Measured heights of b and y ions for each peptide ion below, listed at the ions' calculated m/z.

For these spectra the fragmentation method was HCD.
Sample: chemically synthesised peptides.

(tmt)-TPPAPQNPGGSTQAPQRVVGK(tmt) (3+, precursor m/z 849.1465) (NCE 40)
331.218 -> I=99 (b1)
376.276 -> I=14 (y1)
428.271 -> I=3 (b2)
433.297 -> I=29 (y2)
506.827 -> I=9 (y7²⁺)
532.366 -> I=19 (y3)
542.345 -> I=10 (y8²⁺)
596.361 -> I=38 (b4)
631.434 -> I=14 (y4)
656.899 -> I=4 (y10²⁺)
700.415 -> I=3 (y11²⁺)
728.925 -> I=8 (y12²⁺)
757.436 -> I=10 (y13²⁺)
787.535 -> I=3 (y5)
805.962 -> I=100 (y14²⁺)
821.472 -> I=6 (b6)
862.984 -> I=31 (y15²⁺)
927.013 -> I=7 (y16²⁺)
935.515 -> I=16 (b7)
975.540 -> I=70 (y17²⁺)
1011.058 -> I=13 (y18²⁺)
1012.646 -> I=19 (y7)
1059.584 -> I=18 (y19²⁺)
1083.684 -> I=9 (y8)
1108.111 -> I=39 (y20²⁺)
1211.742 -> I=4 (y9)
1312.790 -> I=3 (y10)
1456.843 -> I=10 (y12)
1513.865 -> I=7 (y13)
1610.918 -> I=26 (y14)
1724.960 -> I=5 (y15)

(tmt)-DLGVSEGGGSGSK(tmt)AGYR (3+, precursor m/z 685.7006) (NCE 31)
175.119 -> I=29 (y1)
345.197 -> I=37 (b1)
395.204 -> I=4 (y3)
455.769 -> I=6 (y6²⁺)
458.281 -> I=18 (b2)
466.241 -> I=8 (y4)
484.280 -> I=6 (y7²⁺)
515.303 -> I=16 (b3)
527.796 -> I=6 (y8²⁺)
556.307 -> I=6 (y9²⁺)
584.817 -> I=6 (y10²⁺)
613.328 -> I=100 (y11²⁺)
614.371 -> I=33 (b4)
677.849 -> I=10 (y12²⁺)
701.403 -> I=14 (b5)
721.365 -> I=37 (y13²⁺)
770.899 -> I=14 (y14²⁺)
795.430 -> I=24 (b13²⁺)
799.410 -> I=45 (y15²⁺)
830.446 -> I=45 (b6)
830.949 -> I=18 (b14²⁺)
855.952 -> I=75 (y16²⁺)
859.460 -> I=18 (b15²⁺)
887.467 -> I=8 (b7)
940.991 -> I=51 (b16²⁺)
944.489 -> I=6 (b8)
1001.510 -> I=6 (b9)
1225.649 -> I=6 (y11)
1441.723 -> I=6 (y13)

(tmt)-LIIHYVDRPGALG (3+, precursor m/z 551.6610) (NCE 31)
189.123 -> I=5 (y2)
343.254 -> I=5 (b1)
353.744 -> I=83 (b4²⁺)
414.235 -> I=4 (y5)
435.276 -> I=22 (b5²⁺)
456.338 -> I=31 (b2)
484.810 -> I=5 (b6²⁺)
542.324 -> I=4 (b7²⁺)
542.780 -> I=18 (y10²⁺)
569.422 -> I=100 (b3)
570.336 -> I=7 (y6)
620.374 -> I=4 (b8²⁺)
685.363 -> I=22 (y7)
697.411 -> I=1 (b10²⁺)
706.481 -> I=14 (b4)
732.930 -> I=16 (b11²⁺)
784.431 -> I=47 (y8)
789.472 -> I=1 (b12²⁺)
947.495 -> I=50 (y9)
1084.553 -> I=3 (y10)

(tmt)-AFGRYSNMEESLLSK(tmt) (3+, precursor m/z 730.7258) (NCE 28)
301.207 -> I=14 (b1)
331.203 -> I=8 (b4²⁺)
376.276 -> I=47 (y1)
412.734 -> I=3 (b5²⁺)
448.276 -> I=4 (b2)
456.250 -> I=3 (b6²⁺)
463.308 -> I=100 (y2)
513.272 -> I=11 (b7²⁺)
576.392 -> I=75 (y3)
578.792 -> I=6 (b8²⁺)
643.313 -> I=34 (b9²⁺)
689.476 -> I=21 (y4)
707.835 -> I=59 (b10²⁺)
751.351 -> I=71 (b11²⁺)
776.508 -> I=41 (y5)
807.893 -> I=58 (b12²⁺)
864.435 -> I=36 (b13²⁺)
871.951 -> I=8 (y13²⁺)
905.551 -> I=29 (y6)
907.951 -> I=17 (b14²⁺)
911.494 -> I=3 (b6)
945.485 -> I=20 (y14²⁺)
1025.537 -> I=4 (b7)
1034.593 -> I=12 (y7)
1165.634 -> I=6 (y8)
1279.677 -> I=4 (y9)
1285.620 -> I=7 (b9)
1414.662 -> I=5 (b10)
1501.694 -> I=7 (b11)
1614.778 -> I=6 (b12)

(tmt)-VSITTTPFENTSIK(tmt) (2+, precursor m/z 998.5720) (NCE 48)
329.239 -> I=77 (b1)
376.276 -> I=45 (y1)
416.271 -> I=100 (b2)
489.360 -> I=12 (y2)
529.355 -> I=29 (b3)
576.392 -> I=10 (y3)
630.402 -> I=23 (b4)
677.440 -> I=6 (y4)
731.450 -> I=10 (b5)
791.482 -> I=2 (y5)
832.498 -> I=4 (b6)
920.525 -> I=2 (y6)
1164.646 -> I=2 (y8)

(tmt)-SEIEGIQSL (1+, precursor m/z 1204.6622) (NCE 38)
132.102 -> I=2 (y1)
317.202 -> I=21 (b1)
446.245 -> I=100 (b2)
559.329 -> I=32 (b3)
688.371 -> I=44 (b4)
745.393 -> I=68 (b5)
858.477 -> I=14 (b6)
986.536 -> I=7 (b7)
1073.568 -> I=1 (b8)